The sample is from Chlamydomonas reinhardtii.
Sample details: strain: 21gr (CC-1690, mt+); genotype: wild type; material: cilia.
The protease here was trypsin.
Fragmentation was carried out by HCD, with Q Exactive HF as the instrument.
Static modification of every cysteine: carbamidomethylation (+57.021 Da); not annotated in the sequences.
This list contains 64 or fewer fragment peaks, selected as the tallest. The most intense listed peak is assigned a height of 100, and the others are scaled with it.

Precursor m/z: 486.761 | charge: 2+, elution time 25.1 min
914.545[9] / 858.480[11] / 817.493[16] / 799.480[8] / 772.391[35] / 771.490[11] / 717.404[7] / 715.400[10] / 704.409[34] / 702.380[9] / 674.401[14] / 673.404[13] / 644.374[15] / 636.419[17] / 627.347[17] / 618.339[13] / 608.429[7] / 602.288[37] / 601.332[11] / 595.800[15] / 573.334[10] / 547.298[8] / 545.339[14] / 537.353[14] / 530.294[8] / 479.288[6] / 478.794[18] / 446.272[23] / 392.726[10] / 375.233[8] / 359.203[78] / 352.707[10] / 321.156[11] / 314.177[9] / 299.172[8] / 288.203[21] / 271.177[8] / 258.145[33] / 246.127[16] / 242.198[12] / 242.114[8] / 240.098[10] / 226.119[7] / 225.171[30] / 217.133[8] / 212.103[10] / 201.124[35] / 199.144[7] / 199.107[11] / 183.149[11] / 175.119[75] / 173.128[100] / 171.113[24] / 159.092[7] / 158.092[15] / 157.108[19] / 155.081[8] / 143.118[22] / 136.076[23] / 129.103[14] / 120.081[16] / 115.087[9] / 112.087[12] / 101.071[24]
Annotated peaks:
y_1 +R 175.119
y_3 +PS 359.203
y_6 +GAD 602.288
y_8 +GL 772.391
b_2 +SL 201.124
b_3 +G 258.145
y_1-H2O 157.108
y_1-NH3 158.092
a_2 173.128
Imm-R-NH3 112.087
Putative peptide: SLGLGADPSR
Confidence: near certain
Modifications: none | Theoretical neutral mass: 971.5036 Da | Explained intensity: 39% | Bond coverage: 5 of 9 | Protein: Uncharacterized protein (CHLRE_01g019900v5, A0A2K3E5Z8) | Location: 527-536 | Protein's organism: Chlamydomonas reinhardtii | Measured neutral mass: 971.507 Da
Probable co-eluting peptide: LGQQVASLR (2+), giving b_2 171.113, y_2 288.203, b_3 299.172, y_3 375.233, y_4 446.272, y_5 545.339, y_8 858.480